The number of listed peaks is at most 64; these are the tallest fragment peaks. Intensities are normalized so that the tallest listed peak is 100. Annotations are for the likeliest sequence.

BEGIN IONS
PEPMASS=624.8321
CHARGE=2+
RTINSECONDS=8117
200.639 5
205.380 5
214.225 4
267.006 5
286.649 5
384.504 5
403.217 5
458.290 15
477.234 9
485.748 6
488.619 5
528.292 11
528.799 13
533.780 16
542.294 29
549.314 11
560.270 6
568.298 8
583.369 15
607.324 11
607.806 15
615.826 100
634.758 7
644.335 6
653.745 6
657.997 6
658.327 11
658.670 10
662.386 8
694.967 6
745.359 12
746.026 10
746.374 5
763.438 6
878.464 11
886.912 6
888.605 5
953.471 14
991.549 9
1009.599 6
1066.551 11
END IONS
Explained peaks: y4 549.314; y5 662.386; y6 763.438; y7 878.464; y8 991.549; b8^2 485.748; b9^2 542.294; b8-NH3 953.471; b8-NH3^2 477.234; b9-NH3 1066.551; b9-NH3^2 533.780; precursor-H2O^2 615.826
Peptide call: QELDTLRNLF
Conf.: confident, 99%
Modified residues: none | Chemical formula: C55H89N15O18 | Monoisotopic mass: 1247.6510 Da | Cleavages seen: 7 of 9 | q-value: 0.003 | Species: Homo sapiens | Precursor neutral mass: 1247.650 Da

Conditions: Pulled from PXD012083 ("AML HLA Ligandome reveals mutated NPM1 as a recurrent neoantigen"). The specimen is from Homo sapiens. Conditions of this sample: material: peripheral blood mononuclear cells; clinical group: acute myeloid leukemia; extract: HLA-bound peptides (immunoprecipitation). No protease step here; the peptides were measured undigested. Fragmentation technique: CID.